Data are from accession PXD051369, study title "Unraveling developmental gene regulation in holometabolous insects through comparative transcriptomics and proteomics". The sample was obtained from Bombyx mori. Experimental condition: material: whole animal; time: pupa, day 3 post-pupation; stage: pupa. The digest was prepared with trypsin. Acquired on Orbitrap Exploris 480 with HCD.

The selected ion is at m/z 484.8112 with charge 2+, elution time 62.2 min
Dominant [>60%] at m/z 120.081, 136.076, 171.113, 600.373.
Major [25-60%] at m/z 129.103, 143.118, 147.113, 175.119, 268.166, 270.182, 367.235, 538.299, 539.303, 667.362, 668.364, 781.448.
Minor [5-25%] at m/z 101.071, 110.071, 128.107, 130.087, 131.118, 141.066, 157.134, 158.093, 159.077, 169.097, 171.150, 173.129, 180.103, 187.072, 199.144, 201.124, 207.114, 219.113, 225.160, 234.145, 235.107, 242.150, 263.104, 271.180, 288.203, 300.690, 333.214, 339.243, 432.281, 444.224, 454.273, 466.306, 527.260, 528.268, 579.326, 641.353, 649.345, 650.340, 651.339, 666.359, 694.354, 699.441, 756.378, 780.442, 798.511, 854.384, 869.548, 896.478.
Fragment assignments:
129.10  y1-H2O
130.09  y1-NH3
143.12  a2
147.11  y1
171.11  b2
234.15  y2
268.17  internal VPA
270.18  b3
300.69  y6++
333.21  y3
367.24  internal AVVP
432.28  y4
466.31  b5
600.37  y6
699.44  y7
798.51  y8
869.55  y9
Rank 1: VAVVPAVVSK
Probability correct: 99%
Mods: none; Matched intensity: 37%; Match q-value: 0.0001; Order not shown by the fragments: none